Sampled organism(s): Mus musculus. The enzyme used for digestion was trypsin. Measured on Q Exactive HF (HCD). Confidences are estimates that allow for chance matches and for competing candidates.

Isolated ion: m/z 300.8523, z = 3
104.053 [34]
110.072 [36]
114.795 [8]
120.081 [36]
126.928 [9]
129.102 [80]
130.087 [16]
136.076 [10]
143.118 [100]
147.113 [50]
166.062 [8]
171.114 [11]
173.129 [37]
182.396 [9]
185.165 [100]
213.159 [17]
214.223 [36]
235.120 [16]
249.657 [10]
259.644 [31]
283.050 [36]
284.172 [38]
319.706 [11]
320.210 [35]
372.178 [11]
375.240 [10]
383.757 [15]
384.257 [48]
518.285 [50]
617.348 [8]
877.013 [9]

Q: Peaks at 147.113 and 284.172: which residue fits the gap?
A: The peaks are 137.059 apart, matching histidine (H) with residue mass 137.059.

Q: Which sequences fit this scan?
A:
* AVLVPHHK, 99%

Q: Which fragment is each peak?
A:
| m/z | ion |
|---|---|
| 110.072 | immonium H |
| 129.102 | y1-H2O |
| 130.087 | y1-NH3 |
| 143.118 | a2 |
| 147.113 | y1 |
| 171.114 | b2 |
| 259.644 | y4++ |
| 284.172 | y2 |
| 372.178 | internal PHH |
| 518.285 | y4 |
| 617.348 | y5 |

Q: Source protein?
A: SEC23-interacting protein (Sec23ip, Q6NZC7), residues 841 to 848.